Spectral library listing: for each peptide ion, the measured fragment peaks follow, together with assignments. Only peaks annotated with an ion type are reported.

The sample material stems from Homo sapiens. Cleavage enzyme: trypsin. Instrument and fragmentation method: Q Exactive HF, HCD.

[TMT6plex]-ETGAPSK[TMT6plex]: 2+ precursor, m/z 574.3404
230.170 999 cleaved tag
331.218 164 a1
359.213 248 b1
376.276 345 y1
432.266 54 a2
460.260 87 b2
463.308 51 y2
499.270 25 b3-H2O
517.282 247 b3
560.324 197 a4
560.361 489 y3
565.334 29 precursor-H2O++
588.319 312 b4
631.397 77 y4
688.419 97 y5
744.409 25 a6
772.403 39 b6
789.466 162 y6
Conf.: almost certain

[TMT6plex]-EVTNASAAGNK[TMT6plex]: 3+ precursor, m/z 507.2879
230.170 999 cleaved tag
331.217 154 a1
359.212 249 b1
376.276 343 y1
430.286 61 a2
458.281 319 b2
473.293 57 y2-NH3
490.319 109 y2
541.319 140 b3-H2O
547.340 328 y3
559.329 213 b3
572.324 54 y10-H2O++
618.377 159 y4
645.376 48 a4
673.371 432 b4
689.414 52 y5
744.409 126 b5
813.430 175 b6-H2O
831.440 50 b6
Conf.: almost certain

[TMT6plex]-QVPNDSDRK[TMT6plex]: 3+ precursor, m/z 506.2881
112.087 84 Imm-R-NH3
230.170 999 cleaved tag
266.692 176 y2++
327.129 64 int PND
330.233 148 a1
358.229 605 b1
367.721 192 y4++
376.276 289 y1
429.302 125 a2
457.297 396 b2
473.255 120 y6-H2O++
530.783 108 y7++
532.377 62 y2
630.377 47 y3-NH3
783.420 94 b5
1043.535 53 y7-NH3
1060.557 146 y7
Conf.: almost certain

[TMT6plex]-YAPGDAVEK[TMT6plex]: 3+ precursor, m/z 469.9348
136.076 45 Imm-Y
155.081 31 int PG
226.119 41 int APG
230.170 620 cleaved tag
244.157 36 y2-H2O++
270.108 172 int PGD
341.145 49 int APGD
359.249 21 y1-NH3
365.238 129 a1
376.275 642 y1
393.233 468 b1
436.275 158 a2
464.270 799 b2
487.308 169 y2-H2O
505.318 813 y2
604.387 111 y3
618.345 111 b4
733.371 999 b5
776.414 31 a6
804.409 160 b6
Conf.: almost certain

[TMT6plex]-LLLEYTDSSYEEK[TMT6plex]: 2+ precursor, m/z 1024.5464
136.076 98 Imm-Y
199.181 21 int LL-CO
217.082 16 int TD
227.175 24 int LL
230.170 999 cleaved tag
293.113 18 int EY
315.259 256 a1
343.254 531 b1
376.275 250 y1
428.343 66 a2
456.338 452 b2
487.308 15 y2-H2O
505.318 131 y2
541.428 44 a3
569.423 221 b3
634.361 65 y3
670.471 51 a4
698.465 280 b4
797.425 48 y4
833.534 37 a5
861.529 72 b5
884.458 47 y5
953.481 14 y6-H2O
962.579 26 b6
971.489 149 y6
1077.603 86 b7
1086.516 38 y7
1164.641 28 b8
1169.557 14 y8-H2O
1187.563 54 y8
1223.674 16 a9
1233.663 21 b9-H2O
1251.672 15 b9
1350.627 53 y9
1461.665 19 y10-H2O
1479.673 38 y10
1592.760 27 y11
1705.842 22 y12
Conf.: almost certain

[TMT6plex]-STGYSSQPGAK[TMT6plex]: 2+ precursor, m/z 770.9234
136.076 45 Imm-Y
226.119 23 int QP
230.170 857 cleaved tag
289.207 91 a1
317.202 175 b1
376.276 276 y1
390.254 66 a2
418.250 88 b2
447.313 122 y2
457.261 24 b3-H2O
475.271 190 b3
504.335 90 y3
601.387 999 y4
610.340 219 a4
638.334 215 b4
697.371 51 a5
707.354 36 b5-H2O
712.416 69 y5-NH3
725.366 206 b5
729.444 43 y5
761.917 31 precursor-H2O++
784.403 103 a6
794.388 97 b6-H2O
812.398 151 b6
816.477 63 y6
903.510 72 y7
912.462 193 a7
922.447 82 b7-H2O
940.457 310 b7
1094.532 43 b9
1123.595 27 y9
1137.572 32 a10
1165.568 37 b10
1224.641 30 y10
Conf.: almost certain